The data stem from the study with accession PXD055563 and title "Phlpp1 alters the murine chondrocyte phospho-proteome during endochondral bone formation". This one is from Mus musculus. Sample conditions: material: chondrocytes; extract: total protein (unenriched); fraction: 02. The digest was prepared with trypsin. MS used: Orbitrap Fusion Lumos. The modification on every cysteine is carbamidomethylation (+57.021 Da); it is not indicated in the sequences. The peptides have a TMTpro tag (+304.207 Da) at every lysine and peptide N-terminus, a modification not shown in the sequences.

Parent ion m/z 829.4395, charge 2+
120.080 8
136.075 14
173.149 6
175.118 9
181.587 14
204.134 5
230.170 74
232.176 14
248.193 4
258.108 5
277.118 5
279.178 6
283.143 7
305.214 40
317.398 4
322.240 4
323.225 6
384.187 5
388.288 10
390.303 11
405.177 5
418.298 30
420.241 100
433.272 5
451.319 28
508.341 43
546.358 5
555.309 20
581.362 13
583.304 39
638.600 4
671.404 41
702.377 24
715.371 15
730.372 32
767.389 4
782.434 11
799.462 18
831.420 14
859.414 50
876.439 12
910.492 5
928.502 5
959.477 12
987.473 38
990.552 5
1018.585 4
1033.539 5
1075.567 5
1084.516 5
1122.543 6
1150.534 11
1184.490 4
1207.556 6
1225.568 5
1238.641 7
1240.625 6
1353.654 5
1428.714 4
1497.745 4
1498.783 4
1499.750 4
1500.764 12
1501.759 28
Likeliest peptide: DYFEQYGK, firm
Formula: C65[13C]14H114N12[15N]4O22; Calculated monoisotopic mass: 1656.8645 Da; Error: -0.0 ppm; Bond coverage: 7 of 7; Measured neutral mass: 1656.864 Da; Order not fixed by the main ion series: none
Identified fragments:
  420.241 b1
  859.414 b4
  508.341 y2
  671.404 y3
  305.214 whole tag
  583.304 b2
  987.473 b5
  730.372 b3
  451.319 y1
  702.377 a3
  555.309 a2
  799.462 y4
  136.075 Imm-Y
  831.420 a4
  959.477 a5
  782.434 y4-NH3
  1150.534 b6
  120.080 Imm-F
  1238.641 y7
  1207.556 b7
  1122.543 a6
  928.502 y5
  277.118 int FE
  258.108 int EQ
  1075.567 y6
  910.492 y5-H2O
  405.177 int FEQ